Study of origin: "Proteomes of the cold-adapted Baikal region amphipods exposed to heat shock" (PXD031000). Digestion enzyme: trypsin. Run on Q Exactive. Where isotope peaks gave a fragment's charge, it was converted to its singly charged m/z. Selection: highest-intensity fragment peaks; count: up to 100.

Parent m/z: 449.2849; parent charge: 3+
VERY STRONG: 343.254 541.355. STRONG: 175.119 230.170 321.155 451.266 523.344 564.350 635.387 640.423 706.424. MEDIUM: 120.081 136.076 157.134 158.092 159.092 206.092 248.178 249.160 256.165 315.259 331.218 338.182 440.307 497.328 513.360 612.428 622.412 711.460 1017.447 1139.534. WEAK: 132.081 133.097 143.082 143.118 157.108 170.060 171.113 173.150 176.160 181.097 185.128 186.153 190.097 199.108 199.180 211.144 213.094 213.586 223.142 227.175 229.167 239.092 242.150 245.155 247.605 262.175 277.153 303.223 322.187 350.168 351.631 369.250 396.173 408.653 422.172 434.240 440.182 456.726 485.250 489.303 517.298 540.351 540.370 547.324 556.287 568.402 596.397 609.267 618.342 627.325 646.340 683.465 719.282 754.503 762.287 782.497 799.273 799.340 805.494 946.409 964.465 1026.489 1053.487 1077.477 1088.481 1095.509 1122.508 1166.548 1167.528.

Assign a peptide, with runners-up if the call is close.
(+229.16)-LPTVAAIIYR
Est. probability: 0.99

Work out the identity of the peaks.
136.076 = imm. Y, 143.082 = int AA, 143.118 = int VA-CO, 157.108 = y1-H2O, 157.134 = int AI-CO, 158.092 = y1-NH3, 171.113 = int VA, 175.119 = y1, 181.097 = int PT-H2O, 185.128 = int AI, 199.108 = int PT, 199.180 = int II-CO, 227.175 = int II, 230.170 = tag ion, 242.150 = int VAA, 249.160 = int IY-CO, 256.165 = int AAI, 277.153 = int IY, 315.259 = a1, 321.155 = y2-NH3, 338.182 = y2, 343.254 = b1, 369.250 = int AAII, 434.240 = y3-NH3, 440.307 = b2, 451.266 = y3, 513.360 = a3, 523.344 = b3-H2O, 541.355 = b3, 547.324 = y4-NH3, 564.350 = y4, 612.428 = a4, 622.412 = b4-H2O, 635.387 = y5, 640.423 = b4, 683.465 = a5, 706.424 = y6, 711.460 = b5, 754.503 = a6, 782.497 = b6, 805.494 = y7

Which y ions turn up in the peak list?
y1, y2, y3, y4, y5, y6 and y7.

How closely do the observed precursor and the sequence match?
Against the calculated m/z of 449.2850, the error is -0.3 ppm.

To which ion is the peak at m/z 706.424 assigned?
m/z 706.424: y6, the last 6 residues (AAIIYR), charge 1+.